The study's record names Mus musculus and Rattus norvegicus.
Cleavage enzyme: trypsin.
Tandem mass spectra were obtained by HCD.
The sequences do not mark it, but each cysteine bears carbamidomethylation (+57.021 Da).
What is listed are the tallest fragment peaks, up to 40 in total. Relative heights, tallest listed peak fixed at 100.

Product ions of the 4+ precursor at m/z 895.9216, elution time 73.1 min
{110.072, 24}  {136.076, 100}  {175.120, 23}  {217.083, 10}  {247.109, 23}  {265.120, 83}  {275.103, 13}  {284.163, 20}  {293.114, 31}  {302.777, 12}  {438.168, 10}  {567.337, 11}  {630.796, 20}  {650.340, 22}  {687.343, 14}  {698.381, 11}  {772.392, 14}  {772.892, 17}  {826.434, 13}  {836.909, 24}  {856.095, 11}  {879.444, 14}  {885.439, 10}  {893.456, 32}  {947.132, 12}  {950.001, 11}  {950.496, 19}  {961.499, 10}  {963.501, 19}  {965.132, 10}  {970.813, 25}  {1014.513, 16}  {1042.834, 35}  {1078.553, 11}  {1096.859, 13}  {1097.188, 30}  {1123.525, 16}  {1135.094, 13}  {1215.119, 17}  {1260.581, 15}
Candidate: EYYSEADASHCIQQILEAVLHCHQMGVVHR - fairly high
Modified residues: only the fixed ones
Formula: C153H234N46O48S3
Calculated monoisotopic mass: 3579.6446 Da
Mass error: +3.5 ppm
Bond coverage: 13 of 29
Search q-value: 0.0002
Order not shown by the fragments: E1-Y2, Y3-Q14, A18-V19, G26-H29
Ion assignments: H immonium at 110.072 | Y immonium at 136.076 | y1 at 175.120 | int(SE) at 217.083 | a2 at 265.120 | b2-H2O at 275.103 | b2 at 293.114 | b3-H2O at 438.168 | y5 at 567.337 | y10^2+ at 630.796 | y11^2+ at 687.343 | y6 at 698.381 | y13^2+ at 772.392 | y13^2+ isotope at 772.892 | y7 at 826.434 | y14^2+ at 836.909 | y15^2+ at 893.456 | y16^2+ at 950.001 | y16^2+ isotope at 950.496 | y8 at 963.501 | y28^3+ at 1096.859 | y28^3+ isotope at 1097.188 | y9 at 1123.525 | y10 at 1260.581